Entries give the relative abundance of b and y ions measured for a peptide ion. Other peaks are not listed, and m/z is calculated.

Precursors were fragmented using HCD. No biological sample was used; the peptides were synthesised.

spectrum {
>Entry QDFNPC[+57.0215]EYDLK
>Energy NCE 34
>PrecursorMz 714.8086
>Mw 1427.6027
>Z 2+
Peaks
147.113 [999] = y1+
244.093 [136] = b2+
260.197 [373] = y2+
375.224 [216] = y3+
391.161 [220] = b3+
667.330 [986] = y5+
}

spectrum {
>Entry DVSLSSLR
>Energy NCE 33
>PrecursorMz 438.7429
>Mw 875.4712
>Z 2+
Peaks
175.119 [172] = y1+
215.103 [162] = b2+
288.203 [21] = y2+
302.135 [40] = b3+
375.235 [58] = y3+
462.267 [372] = y4+
575.351 [165] = y5+
662.383 [999] = y6+
}

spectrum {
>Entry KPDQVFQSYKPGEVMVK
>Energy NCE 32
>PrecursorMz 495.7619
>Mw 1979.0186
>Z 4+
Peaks
147.113 [999] = y1+
226.155 [191] = b2+
246.181 [164] = y2+
341.182 [109] = b3+
377.222 [60] = y3+
380.207 [71] = y7++
444.255 [49] = y8++
459.238 [78] = b12+++
469.241 [249] = b4+
535.275 [134] = b14+++
547.289 [46] = y14+++
568.309 [557] = b5+
569.302 [235] = y10++
605.333 [460] = y5+
611.317 [62] = b10++
633.332 [227] = y11++
659.843 [5] = b11++
662.354 [48] = y6+
715.377 [96] = b6+
759.407 [453] = y7+
887.502 [23] = y8+
930.468 [51] = b8+
}

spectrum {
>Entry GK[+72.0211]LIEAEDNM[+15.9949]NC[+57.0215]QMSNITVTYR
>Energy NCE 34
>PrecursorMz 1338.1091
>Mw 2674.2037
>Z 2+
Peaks
175.119 [273] = y1+
258.145 [999] = b2+
338.182 [224] = y2+
371.229 [722] = b3+
439.230 [724] = y3+
484.313 [56] = b4+
538.298 [165] = y4+
639.346 [605] = y5+
684.393 [36] = b6+
752.430 [155] = y6+
866.473 [162] = y7+
953.505 [386] = y8+
1084.546 [222] = y9+
1212.604 [163] = y10+
}

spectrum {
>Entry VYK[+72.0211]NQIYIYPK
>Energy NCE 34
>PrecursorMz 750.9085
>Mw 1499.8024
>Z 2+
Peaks
147.113 [194] = y1+
244.166 [999] = y2+
263.139 [105] = b2+
407.229 [621] = y3+
463.255 [207] = b3+
491.256 [18] = b7++
520.313 [145] = y4+
577.298 [36] = b4+
619.843 [30] = y9++
683.376 [286] = y5+
701.374 [13] = y10++
705.357 [62] = b5+
796.460 [167] = y6+
818.441 [28] = b6+
924.519 [119] = y7+
981.504 [37] = b7+
1038.562 [400] = y8+
1094.588 [15] = b8+
1238.678 [216] = y9+
1401.741 [27] = y10+
}

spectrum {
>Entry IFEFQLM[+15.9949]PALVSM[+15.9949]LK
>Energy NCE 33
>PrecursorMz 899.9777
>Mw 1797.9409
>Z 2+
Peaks
147.113 [814] = y1+
260.197 [513] = y2+
261.160 [952] = b2+
390.202 [464] = b3+
494.264 [397] = y4+
593.333 [302] = y5+
874.507 [999] = y8+
1021.542 [147] = y9+
}

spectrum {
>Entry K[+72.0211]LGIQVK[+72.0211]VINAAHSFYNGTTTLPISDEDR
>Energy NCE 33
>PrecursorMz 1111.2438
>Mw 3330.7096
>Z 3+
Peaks
175.119 [502] = y1+
314.207 [619] = b2+
371.229 [850] = b3+
419.188 [194] = y3+
484.313 [109] = b4+
621.247 [119] = y5+
831.384 [999] = y7+
944.468 [126] = y8+
976.953 [82] = y17++
1045.516 [222] = y9+
1304.633 [192] = y12+
1311.146 [115] = y23++
1360.680 [99] = y24++
1509.762 [118] = y27++
1581.739 [188] = y14+
1728.807 [154] = y15+
1815.840 [117] = y16+
}

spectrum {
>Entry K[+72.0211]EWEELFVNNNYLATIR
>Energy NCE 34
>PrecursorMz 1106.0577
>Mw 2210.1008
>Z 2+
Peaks
175.119 [999] = y1+
330.166 [730] = b2+
389.251 [162] = y3+
516.245 [157] = b3+
1078.564 [421] = y9+
1177.632 [384] = y10+
1324.701 [365] = y11+
1437.785 [257] = y12+
}

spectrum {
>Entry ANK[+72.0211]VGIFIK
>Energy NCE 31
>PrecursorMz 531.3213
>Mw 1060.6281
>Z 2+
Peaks
147.113 [601] = y1+
186.087 [334] = b2+
260.197 [308] = y2+
386.203 [752] = b3+
407.265 [347] = y3+
438.781 [115] = y7++
485.272 [35] = b4+
495.803 [50] = y8++
520.349 [85] = y4+
542.293 [2] = b5+
577.371 [999] = y5+
655.377 [17] = b6+
676.439 [852] = y6+
802.446 [22] = b7+
876.555 [512] = y7+
915.530 [7] = b8+
990.598 [21] = y8+
}

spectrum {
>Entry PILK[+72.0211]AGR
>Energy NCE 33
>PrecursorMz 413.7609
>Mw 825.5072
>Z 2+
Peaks
175.119 [119] = y1+
211.144 [198] = b2+
232.140 [30] = y2+
303.178 [129] = y3+
308.692 [9] = y5++
324.228 [25] = b3+
503.294 [290] = y4+
524.344 [7] = b4+
616.378 [999] = y5+
729.462 [448] = y6+
}

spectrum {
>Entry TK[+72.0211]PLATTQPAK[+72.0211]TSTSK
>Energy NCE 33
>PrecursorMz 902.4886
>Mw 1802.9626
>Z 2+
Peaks
147.113 [19] = y1+
234.145 [38] = y2+
302.171 [520] = b2+
335.193 [26] = y3+
399.224 [63] = b3+
422.225 [67] = y4+
446.243 [19] = y8++
512.308 [28] = b4+
523.272 [137] = y5+
583.345 [21] = b5+
723.388 [90] = y6+
751.907 [179] = y14++
794.425 [37] = y7+
891.478 [999] = y8+
1019.537 [107] = y9+
1081.589 [24] = b10+
1120.584 [273] = y10+
1221.632 [370] = y11+
1292.669 [354] = y12+
1405.753 [66] = y13+
1502.806 [783] = y14+
}